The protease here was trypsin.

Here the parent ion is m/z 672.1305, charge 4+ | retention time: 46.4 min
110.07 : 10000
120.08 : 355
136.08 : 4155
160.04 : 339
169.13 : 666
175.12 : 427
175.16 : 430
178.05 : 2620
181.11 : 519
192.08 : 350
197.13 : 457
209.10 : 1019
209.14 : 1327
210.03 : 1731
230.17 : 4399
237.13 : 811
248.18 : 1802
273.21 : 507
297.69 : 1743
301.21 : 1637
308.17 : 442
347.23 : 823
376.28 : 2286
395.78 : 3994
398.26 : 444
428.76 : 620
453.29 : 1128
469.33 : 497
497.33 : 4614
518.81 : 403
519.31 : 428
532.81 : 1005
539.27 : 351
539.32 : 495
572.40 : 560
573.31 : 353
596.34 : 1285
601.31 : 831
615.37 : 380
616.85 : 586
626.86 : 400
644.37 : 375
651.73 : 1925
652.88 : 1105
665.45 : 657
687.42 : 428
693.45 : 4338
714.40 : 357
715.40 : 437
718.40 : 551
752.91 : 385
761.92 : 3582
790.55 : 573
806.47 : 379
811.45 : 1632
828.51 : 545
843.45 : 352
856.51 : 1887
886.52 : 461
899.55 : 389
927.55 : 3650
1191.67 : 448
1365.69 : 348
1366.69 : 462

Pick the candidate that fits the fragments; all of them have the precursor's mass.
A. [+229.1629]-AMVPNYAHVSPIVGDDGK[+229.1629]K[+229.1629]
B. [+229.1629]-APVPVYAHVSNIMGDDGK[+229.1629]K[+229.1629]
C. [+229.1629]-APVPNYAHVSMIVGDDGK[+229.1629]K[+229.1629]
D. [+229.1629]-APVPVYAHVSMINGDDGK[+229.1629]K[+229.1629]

D, peptide [+229.1629]-APVPVYAHVSMINGDDGK[+229.1629]K[+229.1629]. Matching the b and y ions to the spectrum gives 6 for A, 15 for B, 8 for C and 18 for D.

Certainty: 0.99
Fragment ions: 376.28 y1 +K[+229.1629], 790.55 y3 +GK[+229.1629], 395.78 y3++, 453.29 y4++ +D, 539.32 y6++ +GD, 1191.67 y7 +N, 596.34 y7++, 652.88 y8++ +I, 718.40 y9++ +M, 761.92 y10++ +S, 811.45 y11++ +V, 301.21 b1 +[+229.1629]-A, 398.26 b2 +P, 497.33 b3 +V, 693.45 b5 +PV, 856.51 b6 +Y, 927.55 b7 +A, 532.81 b8++ +H, 644.37 y8-NH3++, 752.91 y10-H2O++, 616.85 b10-H2O++, 273.21 a1, 469.33 a3, 665.45 a5, 828.51 a6, 899.55 a7, 169.13 int(PV-CO), 181.11 int(AH-CO), 197.13 int(PV), 209.10 int(AH), 209.14 int(HV-CO), 237.13 int(HV), 308.17 int(AHV), 110.07 immonium H, 136.08 immonium Y, 230.17 cleaved tag